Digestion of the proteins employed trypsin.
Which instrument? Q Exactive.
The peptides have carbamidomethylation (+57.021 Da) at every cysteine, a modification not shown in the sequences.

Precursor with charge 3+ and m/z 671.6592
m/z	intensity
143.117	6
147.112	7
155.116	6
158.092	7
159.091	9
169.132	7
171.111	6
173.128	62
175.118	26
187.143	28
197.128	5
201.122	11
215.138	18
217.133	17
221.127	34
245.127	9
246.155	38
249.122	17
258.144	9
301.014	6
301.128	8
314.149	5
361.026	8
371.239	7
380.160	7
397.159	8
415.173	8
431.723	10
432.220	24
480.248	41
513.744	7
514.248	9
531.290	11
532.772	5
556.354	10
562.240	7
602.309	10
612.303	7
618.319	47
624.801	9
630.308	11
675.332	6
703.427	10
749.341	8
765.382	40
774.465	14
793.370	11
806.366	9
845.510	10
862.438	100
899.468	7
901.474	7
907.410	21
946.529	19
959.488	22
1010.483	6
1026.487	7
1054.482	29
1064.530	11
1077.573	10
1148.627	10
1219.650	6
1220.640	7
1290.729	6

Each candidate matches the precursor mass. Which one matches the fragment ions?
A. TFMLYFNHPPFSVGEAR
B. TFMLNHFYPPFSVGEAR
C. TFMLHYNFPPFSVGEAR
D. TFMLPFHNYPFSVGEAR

C. b and y ions matched to peaks: 14 for A, 14 for B, 17 for C and 11 for D.

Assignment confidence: very strong
Identified fragments:
  158.09 y1-NH3
  175.12 y1
  217.13 FP-CO internal
  221.13 a2
  245.13 FP internal
  246.16 y2
  249.12 b2
  301.13 HY internal
  380.16 b3
  415.17 HYN internal
  431.72 y8 2+
  432.22 y4
  480.25 y9 2+
  531.29 y5
  562.24 HYNF internal
  602.31 a5
  612.30 b5-H2O
  618.32 y6
  624.80 b10 2+
  630.31 b5
  765.38 y7
  793.37 b6
  862.44 y8
  907.41 b7
  959.49 y9
  1026.49 a8
  1054.48 b8